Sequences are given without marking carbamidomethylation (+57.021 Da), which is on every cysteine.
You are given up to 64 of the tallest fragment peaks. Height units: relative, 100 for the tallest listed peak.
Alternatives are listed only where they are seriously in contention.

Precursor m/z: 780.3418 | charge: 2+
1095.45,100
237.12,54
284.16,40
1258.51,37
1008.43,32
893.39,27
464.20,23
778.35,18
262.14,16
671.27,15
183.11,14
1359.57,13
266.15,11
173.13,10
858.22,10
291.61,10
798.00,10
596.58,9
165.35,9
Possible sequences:
* LSTYSDDTNVSDDK 99%
PTMs: none
Precursor mass error: +3.6 ppm
Backbone bonds with an ion: 8 of 13
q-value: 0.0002
Order taken from the database: L1-S2, T8-V10, S11-D12, D13-K14
Fragment ions:
y2: 262.14
y4: 464.20
y7: 778.35
y8: 893.39
y9: 1008.43
y10: 1095.45
y11: 1258.51
y12: 1359.57
y12-H2O++: 671.27
b2-H2O: 183.11
b3-H2O: 284.16
a2: 173.13

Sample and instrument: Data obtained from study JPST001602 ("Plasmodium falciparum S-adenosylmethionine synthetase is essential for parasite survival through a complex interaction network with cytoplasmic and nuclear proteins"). Recorded for this sample: organism: Plasmodium falciparum; strain: NF54; extract: streptavidin pull-down of biotinylated proteins; method: nanoLC-MS/MS Orbitrap Exploris 480 DDA positive mode. The digesting enzyme was trypsin. The experiment used HCD for fragmentation.